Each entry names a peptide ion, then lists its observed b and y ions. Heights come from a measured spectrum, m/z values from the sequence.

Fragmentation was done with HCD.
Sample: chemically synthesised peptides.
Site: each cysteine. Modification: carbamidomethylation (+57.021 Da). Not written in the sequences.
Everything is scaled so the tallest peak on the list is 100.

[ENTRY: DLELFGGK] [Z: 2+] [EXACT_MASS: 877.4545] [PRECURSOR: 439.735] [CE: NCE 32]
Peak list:
mass=147.113, height=35 y1
mass=204.134, height=26 y2
mass=229.118, height=56 b2
mass=261.156, height=85 y3
mass=261.158, height=85 y5 2+
mass=358.161, height=14 b3
mass=408.224, height=83 y4
mass=521.308, height=58 y5
mass=650.351, height=100 y6
END

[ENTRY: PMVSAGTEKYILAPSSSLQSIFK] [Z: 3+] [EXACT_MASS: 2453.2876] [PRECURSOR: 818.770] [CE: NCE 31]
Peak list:
mass=147.113, height=10 y1
mass=229.101, height=40 b2
mass=294.181, height=11 y2
mass=328.169, height=20 b3
mass=415.201, height=8 b4
mass=486.238, height=3 b5
mass=494.297, height=5 y4
mass=532.758, height=13 b10 2+
mass=543.260, height=5 b6
mass=547.298, height=54 y10 2+
mass=582.817, height=7 y11 2+
mass=589.300, height=7 b11 2+
mass=622.356, height=6 y5
mass=645.842, height=6 b12 2+
mass=681.360, height=5 b13 2+
mass=773.350, height=6 b8
mass=822.472, height=5 y7
mass=860.435, height=4 b17 2+
mass=901.445, height=10 b9
mass=909.504, height=14 y8
mass=996.536, height=19 y9
mass=1064.070, height=5 y20 2+
mass=1093.589, height=100 y10
mass=1113.604, height=10 y21 2+
mass=1164.626, height=33 y11
mass=1177.592, height=11 b11
mass=1179.125, height=5 y22 2+
mass=1277.710, height=16 y12
mass=1290.676, height=7 b12
mass=1361.713, height=11 b13
mass=1390.794, height=5 y13
END

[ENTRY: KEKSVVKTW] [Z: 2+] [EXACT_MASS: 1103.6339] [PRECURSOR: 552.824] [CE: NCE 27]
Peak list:
mass=205.097, height=83 y1
mass=258.145, height=22 b2
mass=306.145, height=100 y2
mass=386.240, height=21 b3
mass=400.255, height=20 b7 2+
mass=424.255, height=14 y7 2+
mass=434.240, height=30 y3
mass=450.779, height=93 b8 2+
mass=488.777, height=13 y8 2+
mass=533.308, height=16 y4
mass=572.340, height=16 b5
mass=671.409, height=61 b6
mass=719.409, height=67 y6
mass=799.504, height=77 b7
mass=847.504, height=37 y7
mass=900.551, height=20 b8
mass=976.546, height=33 y8
END

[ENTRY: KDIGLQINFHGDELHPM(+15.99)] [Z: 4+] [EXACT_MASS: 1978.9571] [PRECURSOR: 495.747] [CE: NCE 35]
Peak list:
mass=166.053, height=54 y1
mass=244.129, height=21 b2
mass=263.106, height=100 y2
mass=328.192, height=3 b6 2+
mass=357.213, height=17 b3
mass=400.165, height=6 y3
mass=414.235, height=85 b4
mass=476.203, height=30 y8 2+
mass=513.249, height=4 y4
mass=515.290, height=12 b9 2+
mass=527.319, height=41 b5
mass=549.737, height=9 y9 2+
mass=606.759, height=21 y10 2+
mass=663.301, height=21 y11 2+
mass=727.330, height=3 y12 2+
mass=814.340, height=17 y7
mass=926.438, height=2 y16 2+
mass=951.399, height=8 y8
END

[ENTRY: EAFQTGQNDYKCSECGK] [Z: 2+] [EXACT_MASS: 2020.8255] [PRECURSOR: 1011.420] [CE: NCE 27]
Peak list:
mass=147.113, height=6 y1
mass=201.087, height=28 b2
mass=204.134, height=37 y2
mass=348.155, height=23 b3
mass=364.165, height=77 y3
mass=476.214, height=24 b4
mass=493.208, height=23 y4
mass=577.262, height=27 b5
mass=580.240, height=39 y5
mass=634.283, height=11 b6
mass=723.293, height=19 y12 2+
mass=740.270, height=85 y6
mass=762.342, height=10 b7
mass=773.817, height=50 y13 2+
mass=829.841, height=38 b14 2+
mass=837.846, height=47 y14 2+
mass=868.365, height=52 y7
mass=876.385, height=5 b8
mass=911.380, height=100 y15 2+
mass=938.367, height=7 b16 2+
mass=946.899, height=24 y16 2+
mass=991.412, height=27 b9
mass=1031.428, height=93 y8
mass=1146.455, height=30 y9
mass=1154.475, height=10 b10
mass=1260.498, height=55 y10
mass=1282.570, height=7 b11
mass=1388.557, height=17 y11
mass=1442.600, height=9 b12
mass=1445.578, height=91 y12
mass=1529.633, height=21 b13
mass=1546.626, height=85 y13
mass=1658.675, height=22 b14
mass=1674.685, height=8 y14
mass=1818.706, height=4 b15
mass=1875.727, height=4 b16
END